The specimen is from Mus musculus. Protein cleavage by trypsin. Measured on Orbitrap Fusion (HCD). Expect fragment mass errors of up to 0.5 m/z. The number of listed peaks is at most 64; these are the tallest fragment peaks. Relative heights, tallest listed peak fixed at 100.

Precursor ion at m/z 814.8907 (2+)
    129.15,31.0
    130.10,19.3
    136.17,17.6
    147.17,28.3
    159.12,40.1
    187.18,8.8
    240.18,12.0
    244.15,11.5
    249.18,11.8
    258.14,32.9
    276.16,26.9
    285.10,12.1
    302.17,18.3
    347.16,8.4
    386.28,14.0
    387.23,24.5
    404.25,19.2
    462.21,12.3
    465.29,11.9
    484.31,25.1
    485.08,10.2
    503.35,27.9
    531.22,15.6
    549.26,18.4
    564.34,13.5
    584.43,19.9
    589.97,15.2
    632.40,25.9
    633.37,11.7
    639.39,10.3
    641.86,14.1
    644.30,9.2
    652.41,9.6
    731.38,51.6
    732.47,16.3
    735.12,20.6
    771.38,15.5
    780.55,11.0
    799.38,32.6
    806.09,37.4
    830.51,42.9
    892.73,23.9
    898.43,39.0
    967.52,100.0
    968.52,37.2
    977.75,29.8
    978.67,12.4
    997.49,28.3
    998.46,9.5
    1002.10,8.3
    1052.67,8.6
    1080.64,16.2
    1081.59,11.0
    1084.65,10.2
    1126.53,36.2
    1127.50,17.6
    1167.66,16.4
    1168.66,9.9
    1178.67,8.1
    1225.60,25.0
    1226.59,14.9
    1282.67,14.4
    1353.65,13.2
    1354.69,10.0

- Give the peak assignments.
  147.17 y1
276.16 y2
404.25 y3
503.35 y4
632.40 y5
731.38 y6
830.51 y7
967.52 y8
484.31 y8^2+
1080.64 y9
1167.66 y10
584.43 y10^2+
1282.67 y11
641.86 y11^2+
735.12 y12^2+
347.16 b3
462.21 b4
549.26 b5
799.38 b7
898.43 b8
997.49 b9
1126.53 b10
1225.60 b11
1353.65 b12
129.15 y1-H2O
258.14 y2-H2O
386.28 y3-H2O
387.23 y3-NH3
531.22 b5-H2O
644.30 b6-H2O
771.38 a7
806.09 p-H2O^2+
159.12 immonium W
633.37 y5 isotope
732.47 y6 isotope
968.52 y8 isotope
998.46 b9 isotope
1081.59 y9 isotope
1127.50 b10 isotope
1168.66 y10 isotope
1226.59 b11 isotope
1354.69 b12 isotope

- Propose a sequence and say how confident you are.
    GCWDSIHVVEVQEK (0.99)

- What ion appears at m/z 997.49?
  The peak at m/z 997.49 comes from b9, that is, the first 9 residues (GCWDSIHVV), charge 1+.

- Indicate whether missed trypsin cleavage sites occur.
  No site was missed.

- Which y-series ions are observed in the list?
  y1, y2, y3, y4, y5, y6, y7, y8, y9, y10, y11 and y12.

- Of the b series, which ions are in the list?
  b3, b4, b5, b7, b8, b9, b10, b11 and b12.